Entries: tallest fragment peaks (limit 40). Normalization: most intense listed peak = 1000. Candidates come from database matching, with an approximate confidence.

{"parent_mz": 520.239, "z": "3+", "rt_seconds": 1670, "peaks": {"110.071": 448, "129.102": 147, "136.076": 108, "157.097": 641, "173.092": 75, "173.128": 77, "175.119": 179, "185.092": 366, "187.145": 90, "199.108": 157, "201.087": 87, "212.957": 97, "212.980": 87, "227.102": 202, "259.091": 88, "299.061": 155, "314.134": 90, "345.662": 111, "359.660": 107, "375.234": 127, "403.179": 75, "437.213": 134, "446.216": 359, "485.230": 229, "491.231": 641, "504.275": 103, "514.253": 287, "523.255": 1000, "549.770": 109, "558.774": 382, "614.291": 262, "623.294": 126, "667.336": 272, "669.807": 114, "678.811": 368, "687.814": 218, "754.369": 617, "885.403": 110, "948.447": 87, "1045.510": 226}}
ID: SPEEAPGHSYESLR (prob. 0.99)
PTMs: none
Calculated mass: 1557.7059 Da
Backbone bonds with an ion: 12 of 13
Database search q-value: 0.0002
Protein match: Delta(3,5)-Delta(2,4)-dienoyl-CoA isomerase, mitochondrial (ECH1, A0A3Q1LZE5)
Organism: Bos taurus
Observed mass: 1557.695 Da
Specificity: one end was not made by the enzyme
Marked peaks:
110.071,immonium H
136.076,immonium Y
157.097,a2
173.092,internal EA-CO
175.119,y1
185.092,b2
199.108,internal PE-CO
201.087,internal EA
227.102,internal PE
259.091,internal EE
314.134,b3
375.234,y3
403.179,b8^2+
437.213,y7-H2O^2+
446.216,y7^2+
491.231,y13^3+
504.275,y4
514.253,y9-H2O^2+
523.255,y9^2+
549.770,y10-H2O^2+
558.774,y10^2+
614.291,y11-H2O^2+
623.294,y11^2+
667.336,y5
678.811,y12-H2O^2+
687.814,y12^2+
754.369,y6
948.447,y8
1045.510,y9

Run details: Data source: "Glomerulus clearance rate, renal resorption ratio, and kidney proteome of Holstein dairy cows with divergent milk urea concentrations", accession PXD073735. The biological source of the sample is Bos taurus. Experimental condition: strain: German Holstein; material: kidney cortex and medulla; medium: total mixed ration, 15% crude protein. The protein sample was treated with trypsin for digestion. MS used: Q Exactive HF.